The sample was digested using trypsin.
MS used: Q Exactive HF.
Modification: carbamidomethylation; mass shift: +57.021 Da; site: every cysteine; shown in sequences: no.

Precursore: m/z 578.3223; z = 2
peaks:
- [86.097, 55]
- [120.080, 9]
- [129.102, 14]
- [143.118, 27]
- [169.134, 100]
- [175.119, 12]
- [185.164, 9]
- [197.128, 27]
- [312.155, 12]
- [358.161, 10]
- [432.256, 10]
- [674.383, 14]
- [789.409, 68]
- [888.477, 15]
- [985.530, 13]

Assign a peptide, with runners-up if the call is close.
VAPVDELVSAR
Confidence in the match: 99%

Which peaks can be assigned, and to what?
imm. L/I (86.10), a2 (143.12), PV-CO internal (169.13), y1 (175.12), PV internal (197.13), PVD internal (312.16), DEL internal (358.16), y4 (432.26), y6 (674.38), y7 (789.41), y8 (888.48), y9 (985.53)